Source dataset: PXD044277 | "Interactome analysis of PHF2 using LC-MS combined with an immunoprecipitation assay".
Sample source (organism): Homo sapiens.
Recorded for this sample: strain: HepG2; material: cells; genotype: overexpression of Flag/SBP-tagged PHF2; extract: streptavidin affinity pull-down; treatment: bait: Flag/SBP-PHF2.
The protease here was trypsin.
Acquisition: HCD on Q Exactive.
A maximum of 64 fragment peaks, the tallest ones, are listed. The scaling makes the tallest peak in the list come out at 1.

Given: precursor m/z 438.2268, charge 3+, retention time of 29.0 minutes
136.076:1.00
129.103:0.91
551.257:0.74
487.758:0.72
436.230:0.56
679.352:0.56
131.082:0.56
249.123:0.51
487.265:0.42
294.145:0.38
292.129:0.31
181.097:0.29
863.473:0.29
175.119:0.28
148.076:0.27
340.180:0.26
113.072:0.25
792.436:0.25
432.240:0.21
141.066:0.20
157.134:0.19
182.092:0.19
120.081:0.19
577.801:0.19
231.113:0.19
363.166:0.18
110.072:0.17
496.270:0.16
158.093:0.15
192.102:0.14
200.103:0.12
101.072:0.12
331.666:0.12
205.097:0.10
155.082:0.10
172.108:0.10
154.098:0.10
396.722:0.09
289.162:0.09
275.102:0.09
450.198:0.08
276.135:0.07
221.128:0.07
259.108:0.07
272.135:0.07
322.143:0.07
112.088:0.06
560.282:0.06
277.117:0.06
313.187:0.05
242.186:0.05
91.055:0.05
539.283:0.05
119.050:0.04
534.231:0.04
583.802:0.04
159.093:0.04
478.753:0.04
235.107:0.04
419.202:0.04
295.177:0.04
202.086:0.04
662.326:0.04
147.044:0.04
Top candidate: [Carbamidomethyl]-TYQAIKDFNR
Posterior probability: 85%
Alternative assignments: something unlisted - 15%
PTMs: carbamidomethylation on the N-terminus | Monoisotopic mass: 1311.6571 Da | Share of listed intensity explained: 66% | Backbone bonds with an ion: 9 of 9 | Species: Homo sapiens
Ions assigned: 101.072 is imm(Q); 112.088 is imm(R-NH3); 120.081 is imm(F); 131.082 is a1; 136.076 is imm(Y); 158.093 is y1-NH3; 172.108 is internal QA-CO; 175.119 is y1; 200.103 is internal QA; 242.186 is internal IK; 272.135 is y2-NH3; 276.135 is y4 2+; 289.162 is y2; 292.129 is internal YQ; 294.145 is a2; 313.187 is internal QAI; 322.143 is b2; 331.666 is y5-NH3 2+; 340.180 is y5 2+; 363.166 is internal YQA; 396.722 is y6 2+; 419.202 is y3-NH3; 432.240 is y7 2+; 436.230 is y3; 450.198 is b3; 487.265 is y8-H2O 2+; 487.758 is y8-NH3 2+; 496.270 is y8 2+; 534.231 is y4-NH3; 551.257 is y4; 577.801 is y9 2+; 662.326 is y5-NH3; 679.352 is y5; 792.436 is y6; 863.473 is y7